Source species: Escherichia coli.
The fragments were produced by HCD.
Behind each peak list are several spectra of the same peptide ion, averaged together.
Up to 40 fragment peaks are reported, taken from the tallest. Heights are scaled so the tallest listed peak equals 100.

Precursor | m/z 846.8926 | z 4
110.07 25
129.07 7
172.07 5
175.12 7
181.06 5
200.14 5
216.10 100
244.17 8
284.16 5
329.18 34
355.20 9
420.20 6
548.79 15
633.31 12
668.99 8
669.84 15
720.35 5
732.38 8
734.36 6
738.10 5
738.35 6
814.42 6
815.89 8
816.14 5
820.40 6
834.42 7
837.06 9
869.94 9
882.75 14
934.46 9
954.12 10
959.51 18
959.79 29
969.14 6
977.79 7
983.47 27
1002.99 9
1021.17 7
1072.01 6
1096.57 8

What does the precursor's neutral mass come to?
3383.541 Da, i.e. (m/z − 1.00728) × 4.

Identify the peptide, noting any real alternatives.
TNLAGLM[+15.9949]D[+43.9898]GYFHHEASIEGGQHLNVNVMNR
Probability: 95%
Close rivals: none close

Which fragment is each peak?
175.12 -> y1 +R, 420.20 -> y3 +MN, 633.31 -> y5 +NV, 732.38 -> y6 +V, 959.51 -> y8 +LN, 1096.57 -> y9 +H, 548.79 -> y9(2+), 669.84 -> y12(2+) +GGQ, 734.36 -> y13(2+) +E, 834.42 -> y15(2+) +SI, 869.94 -> y16(2+) +A, 934.46 -> y17(2+) +E, 1002.99 -> y18(2+) +H, 668.99 -> y18(3+), 837.06 -> y22(3+), 216.10 -> b2 +TN, 329.18 -> b3 +L, 129.07 -> int. AG, 110.07 -> imm H